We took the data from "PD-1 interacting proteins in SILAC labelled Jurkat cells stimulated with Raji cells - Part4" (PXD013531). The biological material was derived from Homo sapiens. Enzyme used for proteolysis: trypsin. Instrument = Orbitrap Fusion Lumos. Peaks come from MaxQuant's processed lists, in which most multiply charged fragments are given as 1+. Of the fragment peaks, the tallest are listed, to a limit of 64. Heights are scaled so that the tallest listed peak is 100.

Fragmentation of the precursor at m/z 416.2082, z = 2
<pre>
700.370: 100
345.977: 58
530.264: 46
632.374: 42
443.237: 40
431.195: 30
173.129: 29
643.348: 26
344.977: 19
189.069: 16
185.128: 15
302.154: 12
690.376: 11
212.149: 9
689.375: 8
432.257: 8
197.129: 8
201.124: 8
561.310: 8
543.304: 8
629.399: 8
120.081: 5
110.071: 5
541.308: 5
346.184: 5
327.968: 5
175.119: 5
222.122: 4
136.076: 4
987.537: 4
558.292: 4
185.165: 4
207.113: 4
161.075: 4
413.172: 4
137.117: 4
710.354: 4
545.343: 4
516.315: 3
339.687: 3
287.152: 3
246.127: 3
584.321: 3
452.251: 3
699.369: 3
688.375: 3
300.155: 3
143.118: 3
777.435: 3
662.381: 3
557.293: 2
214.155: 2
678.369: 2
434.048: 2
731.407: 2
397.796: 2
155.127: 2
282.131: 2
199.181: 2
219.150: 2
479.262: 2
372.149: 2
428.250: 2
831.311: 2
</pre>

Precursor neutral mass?
830.402 Da, where the mass equals 2 times (m/z − 1.00728).

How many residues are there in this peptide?
Residue count: 7.

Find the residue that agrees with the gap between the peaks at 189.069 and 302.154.
The residue mass of leucine or isoleucine (L/I) is 113.084, which matches the gap of 113.085.

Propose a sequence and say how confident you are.
MGLVMDR[Label:13C(6)15N(4)], high, 99%

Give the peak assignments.
161.08 [a2], 185.13 [y1], 189.07 [b2], 300.16 [y2], 302.15 [b3], 431.20 [y3], 530.26 [y4], 643.35 [y5], 700.37 [y6]

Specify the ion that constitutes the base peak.
It is y6 at m/z 700.370: the last 6 residues (GLVMDR), charge 1+.